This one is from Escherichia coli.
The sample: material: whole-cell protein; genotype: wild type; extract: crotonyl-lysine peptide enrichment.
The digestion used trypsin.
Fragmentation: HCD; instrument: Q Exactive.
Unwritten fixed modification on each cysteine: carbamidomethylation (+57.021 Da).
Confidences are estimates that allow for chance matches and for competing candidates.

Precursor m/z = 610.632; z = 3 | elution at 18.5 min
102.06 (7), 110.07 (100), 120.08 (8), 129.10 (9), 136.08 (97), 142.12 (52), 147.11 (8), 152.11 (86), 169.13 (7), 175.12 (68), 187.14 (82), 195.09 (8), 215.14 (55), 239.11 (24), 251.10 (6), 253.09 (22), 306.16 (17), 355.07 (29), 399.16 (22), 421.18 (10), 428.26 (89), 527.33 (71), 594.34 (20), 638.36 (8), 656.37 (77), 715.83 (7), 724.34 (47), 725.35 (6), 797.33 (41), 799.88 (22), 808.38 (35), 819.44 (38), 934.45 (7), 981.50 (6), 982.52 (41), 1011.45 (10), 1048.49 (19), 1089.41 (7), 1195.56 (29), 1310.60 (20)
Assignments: {"102.06": "imm(E)", "110.07": "imm(H)", "120.08": "imm(F)", "136.08": "imm(Y)", "175.12": "y1", "187.14": "a2", "215.14": "b2", "253.09": "int(HD)", "306.16": "int(PAH)", "421.18": "int(PAHD)", "428.26": "y3", "527.33": "y4", "638.36": "y5-H2O", "656.37": "y5", "715.83": "y11-NH3++", "724.34": "y11++", "808.38": "y13++", "819.44": "y6", "934.45": "y7", "1011.45": "b9", "1310.60": "y10"}
Best candidate: ITPAHDFNDYEVGK(cr)R
Est. probability: 0.99
Mods: crotonylation on K14
Explained intensity: 66%
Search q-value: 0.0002
Precursor neutral mass: 1828.874 Da
Residues whose order the peaks leave open: I1-T2, P3-A4, D6-N8, G13-K14